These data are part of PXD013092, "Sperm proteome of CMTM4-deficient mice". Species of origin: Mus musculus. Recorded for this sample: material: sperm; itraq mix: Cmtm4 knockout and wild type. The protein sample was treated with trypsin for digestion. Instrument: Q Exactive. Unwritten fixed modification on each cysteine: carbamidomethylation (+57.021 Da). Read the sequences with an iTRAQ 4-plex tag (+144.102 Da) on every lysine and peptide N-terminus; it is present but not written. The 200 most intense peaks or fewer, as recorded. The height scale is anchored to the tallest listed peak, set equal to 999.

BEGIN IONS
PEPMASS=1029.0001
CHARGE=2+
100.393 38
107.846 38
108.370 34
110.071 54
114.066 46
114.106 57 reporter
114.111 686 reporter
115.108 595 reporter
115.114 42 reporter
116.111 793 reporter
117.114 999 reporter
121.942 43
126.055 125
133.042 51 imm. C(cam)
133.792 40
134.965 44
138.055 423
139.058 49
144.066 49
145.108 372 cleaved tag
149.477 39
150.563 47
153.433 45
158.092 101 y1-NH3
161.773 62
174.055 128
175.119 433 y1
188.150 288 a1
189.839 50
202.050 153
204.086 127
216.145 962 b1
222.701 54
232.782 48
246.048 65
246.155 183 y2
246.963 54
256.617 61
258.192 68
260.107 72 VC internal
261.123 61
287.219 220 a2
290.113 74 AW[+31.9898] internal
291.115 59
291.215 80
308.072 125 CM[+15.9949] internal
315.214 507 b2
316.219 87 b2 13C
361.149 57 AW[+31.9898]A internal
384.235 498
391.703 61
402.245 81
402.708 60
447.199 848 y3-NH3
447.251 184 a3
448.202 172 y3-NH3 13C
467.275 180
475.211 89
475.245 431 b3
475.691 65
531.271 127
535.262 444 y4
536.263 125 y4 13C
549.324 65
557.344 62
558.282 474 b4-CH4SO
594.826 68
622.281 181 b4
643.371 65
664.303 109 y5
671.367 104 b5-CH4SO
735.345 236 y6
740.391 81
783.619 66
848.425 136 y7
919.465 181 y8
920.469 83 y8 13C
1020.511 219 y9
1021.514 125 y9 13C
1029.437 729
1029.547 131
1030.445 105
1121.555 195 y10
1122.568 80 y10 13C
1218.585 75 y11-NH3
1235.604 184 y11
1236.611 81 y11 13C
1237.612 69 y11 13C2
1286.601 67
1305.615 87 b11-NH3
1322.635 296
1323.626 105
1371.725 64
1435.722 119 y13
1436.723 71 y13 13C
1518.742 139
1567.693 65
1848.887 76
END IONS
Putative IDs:
1. AVCM[+15.9949]LSNTTAIAEAW[+31.9898]AR (confidence 90%)
PTMs: oxidation on M4 and dioxidation on W15
Elemental formula: C83[13C]3H141N24[15N]O29S2
Mass error: +0.8 ppm